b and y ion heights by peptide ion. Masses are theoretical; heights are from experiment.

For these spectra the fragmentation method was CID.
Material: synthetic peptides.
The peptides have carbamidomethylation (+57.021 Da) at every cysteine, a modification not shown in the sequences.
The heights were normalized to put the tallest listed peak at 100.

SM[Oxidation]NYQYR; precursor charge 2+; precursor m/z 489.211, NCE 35
175.119   18% y1
235.075   26% b2
315.156   3% y4 2+
338.182   28% y2
349.118   10% b3
372.177   2% y5 2+
445.695   15% y6 2+
466.241   42% y3
512.181   14% b4
629.304   26% y4
640.240   9% b5
743.347   100% y5
803.303   11% b6

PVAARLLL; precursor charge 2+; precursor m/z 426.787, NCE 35
132.102   5% y1
197.128   24% b2
245.186   4% y2
268.166   5% b3
304.698   3% b6 2+
328.726   4% y6 2+
339.203   2% b4
361.240   57% b7 2+
495.304   3% b5
514.371   5% y4
585.408   15% y5
608.388   7% b6
656.445   100% y6
721.472   14% b7
755.514   4% y7

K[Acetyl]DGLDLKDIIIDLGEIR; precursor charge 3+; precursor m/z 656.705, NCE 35
228.626   3% b4 2+
286.140   5% b2
288.203   14% y2
343.161   3% b3
351.693   1% y6 2+
408.235   8% y7 2+
417.246   12% y3
456.245   6% b4
464.777   13% y8 2+
474.267   100% y4
521.319   37% y9 2+
571.272   17% b5
577.327   36% b10 2+
578.832   5% y10 2+
587.351   37% y5
633.869   41% b11 2+
642.880   5% y11 2+
684.356   19% b6
691.382   95% b12 2+
699.422   22% y12 2+
702.378   84% y6
747.924   54% b13 2+
756.935   5% y13 2+
776.435   11% b14 2+
812.451   5% b7
813.477   4% y14 2+
815.462   77% y7
840.956   12% b15 2+
841.988   22% y15 2+
897.498   4% b16 2+
899.501   3% y16 2+
927.478   8% b8
928.546   28% y8
1040.562   25% b9
1041.630   18% y9
1153.646   22% b10
1156.657   3% y10
1266.730   2% b11
1381.757   2% b12

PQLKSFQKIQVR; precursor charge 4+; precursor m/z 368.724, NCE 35
175.119   7% y1
226.119   22% b2
234.152   3% b4 2+
258.169   7% y4 2+
274.187   10% y2
277.668   4% b5 2+
306.855   6% y7 3+
319.855   3% b8 3+
322.216   13% y5 2+
335.866   10% y8 3+
339.203   21% b3
351.203   100% b6 2+
357.550   9% b9 3+
378.565   16% y9 3+
386.245   16% y6 2+
402.246   22% y3
415.232   4% b7 2+
416.259   55% y10 3+
433.259   6% b11 3+
458.945   15% y11 3+
459.780   25% y7 2+
467.298   13% b4
479.279   6% b8 2+
503.296   30% y8 2+
515.330   16% y4
567.343   7% y9 2+
643.425   7% y5
701.398   1% b6

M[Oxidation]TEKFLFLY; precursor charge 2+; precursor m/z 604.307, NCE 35
182.081   12% y1
249.090   6% b2
295.165   37% y2
327.152   2% b5 2+
378.133   3% b3
442.234   13% y3
457.228   33% b7 2+
506.228   3% b4
513.770   100% b8 2+
555.318   3% y4
653.296   4% b5
702.386   2% y5
766.380   29% b6
830.481   4% y6
913.449   97% b7
959.524   5% y7
1026.533   47% b8

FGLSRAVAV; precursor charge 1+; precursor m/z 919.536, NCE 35
318.181   4% b3
405.213   7% b4
515.330   9% y5
561.314   86% b5
602.362   9% y6
632.352   22% b6
715.446   12% y7
731.420   38% b7
772.468   7% y8
802.457   100% b8

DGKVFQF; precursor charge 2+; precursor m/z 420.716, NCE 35
166.086   51% y1
173.056   2% b2
274.147   2% b5 2+
294.145   12% y2
301.151   7% b3
338.177   31% b6 2+
400.219   13% b4
441.213   10% y3
540.282   12% y4
547.287   20% b5
668.377   3% y5
675.346   100% b6

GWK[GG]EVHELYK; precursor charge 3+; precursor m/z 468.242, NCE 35
147.113   2% y1
243.627   1% b3 2+
244.108   20% b2
310.176   2% y2
345.184   7% y5 2+
357.682   1% b5 2+
394.719   29% y6 2+
423.260   4% y3
426.212   4% b6 2+
459.240   9% y7 2+
486.246   7% b3
490.733   2% b7 2+
547.275   3% b8 2+
552.303   31% y4
580.309   100% y8 2+
615.289   11% b4
628.807   3% b9 2+
673.349   3% y9 2+
689.362   4% y5
714.357   1% b5
788.430   2% y6

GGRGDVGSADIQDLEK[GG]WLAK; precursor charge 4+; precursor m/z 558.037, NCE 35
218.150   13% y2
222.104   3% b5 2+
253.822   1% y5 3+
271.638   16% b6 2+
300.148   14% b7 2+
328.173   2% b4
331.234   9% y3
334.531   23% y7 3+
343.664   12% b8 2+
379.183   17% b9 2+
380.229   12% y5 2+
415.559   2% y9 3+
436.696   18% b10 2+
443.200   42% b5
444.751   9% y6 2+
453.254   6% y10 3+
491.596   6% y11 3+
493.239   14% b11 2+
501.293   61% y7 2+
515.275   35% y12 3+
517.313   21% y4
542.268   55% b6
544.286   27% y13 3+
571.611   1% b16 3+
596.316   11% y15 3+
599.290   23% b7
614.781   31% b13 2+
622.835   38% y9 2+
633.638   2% b17 3+
653.665   4% y17 3+
671.323   5% b14 2+
679.377   36% y10 2+
686.322   11% b8
695.012   3% b19 3+
705.699   1% y18 3+
724.706   2% y19 3+
735.845   4% b15 2+
736.891   100% y11 2+
757.359   3% b9
759.451   19% y5
772.409   54% y12 2+
815.925   27% y13 2+
844.436   38% y14 2+
856.914   2% b16 2+
872.386   3% b10
888.494   16% y6
893.970   1% y15 2+
949.953   2% b17 2+
1001.578   1% y7
1116.605   2% y8

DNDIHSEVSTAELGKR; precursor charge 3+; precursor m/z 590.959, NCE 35
175.119   5% y1
230.077   9% b2
237.163   3% y4 2+
298.127   2% b5 2+
301.685   2% y5 2+
303.214   2% y2
337.203   7% y6 2+
345.104   39% b3
360.235   30% y3
387.727   11% y7 2+
406.164   3% b7 2+
431.243   23% y8 2+
455.699   3% b8 2+
458.188   10% b4
473.319   30% y4
480.777   18% y9 2+
499.215   5% b9 2+
545.299   20% y10 2+
549.739   9% b10 2+
585.257   40% b11 2+
588.815   1% y11 2+
595.247   1% b5
602.362   31% y5
649.778   8% b12 2+
657.344   100% y12 2+
673.399   26% y6
682.279   6% b6
706.320   6% b13 2+
713.886   52% y13 2+
771.400   61% y14 2+
774.447   16% y7
798.879   2% b15 2+
811.322   13% b7
828.421   2% y15 2+
861.479   16% y8
910.390   14% b8
960.547   5% y9
997.422   5% b9
1089.590   1% y10
1169.507   1% b11
1176.622   2% y11
1298.550   2% b12

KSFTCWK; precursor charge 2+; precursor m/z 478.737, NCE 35
147.113   1% y1
216.134   2% b2
333.192   3% y2
371.173   2% y5 2+
464.250   1% b4
493.223   3% y3
594.270   7% y4
624.281   2% b5
741.339   25% y5
810.360   12% b6
828.371   100% y6

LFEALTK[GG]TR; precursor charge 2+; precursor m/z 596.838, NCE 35
175.119   2% y1
261.160   26% b2
276.167   24% y2
310.180   1% y4 2+
366.722   1% y5 2+
390.202   13% b3
459.258   1% b7 2+
461.239   30% b4
466.762   16% y7 2+
509.782   2% b8 2+
518.305   42% y3
540.296   31% y8 2+
574.324   26% b5
619.352   100% y4
675.371   12% b6
732.436   41% y5
803.473   44% y6
917.509   20% b7
932.516   48% y7
1018.557   7% b8
1079.584   1% y8

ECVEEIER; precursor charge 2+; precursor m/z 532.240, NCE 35
175.119   23% y1
273.648   1% y4 2+
290.081   8% b2
304.162   77% y2
338.169   1% y5 2+
387.703   11% y6 2+
389.149   6% b3
417.246   79% y3
467.719   11% y7 2+
518.192   3% b4
546.288   76% y4
647.234   4% b5
675.331   100% y5
760.318   6% b6
774.399   39% y6
889.361   3% b7
934.430   1% y7

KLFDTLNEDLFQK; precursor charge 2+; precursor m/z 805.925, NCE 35
242.186   3% b2
275.171   6% y2
389.255   8% b3
422.240   19% y3
504.282   41% b4
535.324   60% y4
538.767   2% b9 2+
595.309   1% b10 2+
605.329   7% b5
650.351   26% y5
668.843   3% b11 2+
685.335   3% y11 2+
718.413   22% b6
732.872   4% b12 2+
741.877   9% y12 2+
779.393   19% y6
832.456   7% b7
893.436   57% y7
961.499   17% b8
1006.520   35% y8
1076.526   68% b9
1107.568   100% y9
1189.610   37% b10
1222.595   44% y10
1336.678   37% b11
1369.663   72% y11
1464.737   21% b12
1482.747   36% y12